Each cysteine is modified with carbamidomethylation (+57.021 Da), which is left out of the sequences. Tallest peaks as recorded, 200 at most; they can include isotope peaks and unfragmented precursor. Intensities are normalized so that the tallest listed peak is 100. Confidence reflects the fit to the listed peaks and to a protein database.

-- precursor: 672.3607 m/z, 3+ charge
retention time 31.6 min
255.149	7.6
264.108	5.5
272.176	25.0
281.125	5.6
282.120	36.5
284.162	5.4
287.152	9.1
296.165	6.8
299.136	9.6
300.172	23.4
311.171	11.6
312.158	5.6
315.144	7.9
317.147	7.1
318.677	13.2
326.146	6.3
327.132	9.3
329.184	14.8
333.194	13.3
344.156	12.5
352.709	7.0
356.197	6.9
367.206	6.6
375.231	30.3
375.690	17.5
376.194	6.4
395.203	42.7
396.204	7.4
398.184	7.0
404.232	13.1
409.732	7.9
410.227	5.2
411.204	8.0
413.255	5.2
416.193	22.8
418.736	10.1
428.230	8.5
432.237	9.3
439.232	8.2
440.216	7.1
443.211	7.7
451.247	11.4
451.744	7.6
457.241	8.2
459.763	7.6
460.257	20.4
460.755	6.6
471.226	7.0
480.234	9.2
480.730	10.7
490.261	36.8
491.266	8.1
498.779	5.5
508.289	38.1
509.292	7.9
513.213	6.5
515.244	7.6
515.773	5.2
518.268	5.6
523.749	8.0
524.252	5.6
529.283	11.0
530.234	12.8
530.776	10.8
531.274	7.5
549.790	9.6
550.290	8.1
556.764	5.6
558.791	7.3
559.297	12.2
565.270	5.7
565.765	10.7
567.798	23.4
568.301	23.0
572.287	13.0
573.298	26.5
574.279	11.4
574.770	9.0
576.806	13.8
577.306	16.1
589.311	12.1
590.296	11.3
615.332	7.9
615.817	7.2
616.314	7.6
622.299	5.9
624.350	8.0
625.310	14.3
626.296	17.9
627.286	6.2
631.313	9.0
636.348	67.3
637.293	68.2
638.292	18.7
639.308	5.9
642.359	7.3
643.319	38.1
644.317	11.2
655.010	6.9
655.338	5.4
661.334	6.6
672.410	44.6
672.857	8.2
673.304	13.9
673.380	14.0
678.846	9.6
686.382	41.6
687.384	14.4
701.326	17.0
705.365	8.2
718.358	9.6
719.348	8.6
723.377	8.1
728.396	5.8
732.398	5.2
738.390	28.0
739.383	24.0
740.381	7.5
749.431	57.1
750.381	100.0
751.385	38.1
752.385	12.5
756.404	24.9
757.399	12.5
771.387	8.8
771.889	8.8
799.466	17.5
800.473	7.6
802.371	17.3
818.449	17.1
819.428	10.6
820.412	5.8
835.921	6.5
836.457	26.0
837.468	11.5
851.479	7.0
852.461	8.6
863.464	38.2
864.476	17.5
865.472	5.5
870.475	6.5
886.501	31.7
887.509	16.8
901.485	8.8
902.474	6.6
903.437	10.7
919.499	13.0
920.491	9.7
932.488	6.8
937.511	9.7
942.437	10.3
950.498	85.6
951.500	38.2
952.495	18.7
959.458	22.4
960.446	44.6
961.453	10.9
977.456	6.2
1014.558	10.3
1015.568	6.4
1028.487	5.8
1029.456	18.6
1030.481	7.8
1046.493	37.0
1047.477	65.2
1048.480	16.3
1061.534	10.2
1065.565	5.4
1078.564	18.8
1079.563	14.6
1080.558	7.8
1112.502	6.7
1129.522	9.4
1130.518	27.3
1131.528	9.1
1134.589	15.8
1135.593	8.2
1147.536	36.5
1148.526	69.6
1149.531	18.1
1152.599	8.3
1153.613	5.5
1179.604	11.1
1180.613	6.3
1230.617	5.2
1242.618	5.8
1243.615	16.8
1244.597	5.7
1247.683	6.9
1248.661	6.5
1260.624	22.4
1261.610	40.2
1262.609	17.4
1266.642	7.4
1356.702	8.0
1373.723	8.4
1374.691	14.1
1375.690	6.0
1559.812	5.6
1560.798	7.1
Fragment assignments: {"750.381": "y(6)", "950.498": "y(8)", "637.293": "y(5)", "636.348": "b(6)", "749.431": "b(7)", "395.203": "b(4)", "686.382": "y(6)-CH4SO", "863.464": "y(7)", "951.500": "y(8) isotope", "508.289": "b(5)", "751.385": "y(6) isotope", "490.261": "y(4)", "282.120": "b(3)", "886.501": "y(8)-CH4SO", "375.231": "y(3)", "573.298": "y(5)-CH4SO", "836.457": "b(8)", "567.798": "b(11)-H2O++", "568.301": "b(11)-H2O++ isotope", "460.257": "b(9)-H2O++", "1078.564": "y(9)", "638.292": "y(5) isotope", "952.495": "y(8) 2nd isotope", "375.690": "y(6)++", "864.476": "y(7) isotope", "799.466": "y(7)-CH4SO", "818.449": "b(8)-H2O", "887.509": "y(8)-CH4SO isotope", "577.306": "b(11)++ isotope", "1134.589": "b(11)-H2O", "329.184": "QLS internal", "1079.563": "y(9) isotope", "687.384": "y(6)-CH4SO isotope", "625.310": "y(11)-NH3++", "576.806": "b(11)++", "318.677": "b(6)++", "919.499": "b(9)-H2O", "752.385": "y(6) 2nd isotope", "311.171": "QLS-H2O internal", "1179.604": "y(10)", "530.776": "y(9)-H2O++", "819.428": "b(8)-NH3", "1014.558": "y(9)-CH4SO", "1061.534": "y(9)-NH3", "418.736": "b(8)++", "920.491": "b(9)-NH3", "937.511": "b(9)", "299.136": "STQ-H2O internal", "432.237": "y(7)++", "1152.599": "b(11)", "1135.593": "b(11)-H2O isotope", "491.266": "y(4) isotope", "624.350": "b(12)-H2O++", "509.292": "b(5) isotope", "409.732": "b(8)-H2O++", "1080.558": "y(9) 2nd isotope", "800.473": "y(7)-CH4SO isotope", "531.274": "y(9)-H2O++ isotope", "396.204": "b(4) isotope", "1266.642": "y(11)", "317.147": "STQ internal", "1247.683": "b(12)-H2O", "932.488": "y(8)-H2O", "367.206": "a(4)", "460.755": "b(9)-H2O++ isotope", "1248.661": "b(12)-NH3", "1015.568": "y(9)-CH4SO isotope", "376.194": "y(6)++ isotope", "1180.613": "y(10) isotope", "264.108": "b(3)-H2O", "865.472": "y(7) 2nd isotope", "1065.565": "b(10)", "732.398": "b(7)-NH3", "410.227": "b(8)-NH3++"}
ID: SGHIIQLSTQSLLM(ox)DSIR - almost certain
PTMs: oxidation on M14
Precursor mass error: +4.2 ppm
Intensity explained: 48%
Bond coverage: 13 of 17
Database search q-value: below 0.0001
Measured neutral mass: 2014.060 Da

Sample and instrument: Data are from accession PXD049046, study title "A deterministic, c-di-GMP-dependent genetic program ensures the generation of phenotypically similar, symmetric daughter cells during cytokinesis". The biological material was derived from Myxococcus xanthus. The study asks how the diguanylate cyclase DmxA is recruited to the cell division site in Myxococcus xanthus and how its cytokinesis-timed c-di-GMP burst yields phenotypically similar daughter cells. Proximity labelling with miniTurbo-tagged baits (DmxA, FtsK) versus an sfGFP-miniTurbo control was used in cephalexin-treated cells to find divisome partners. Sample conditions: material: cells; treatment: biotin 100 µM and cephalexin 35 µg/ml; time: 4 h; medium: 1% CTT liquid medium; extract: streptavidin enrichment of biotinylated proteins, on-bead tryptic digest. For digestion, trypsin was used. Instrument: Orbitrap Exploris 480 (fragmentation by HCD).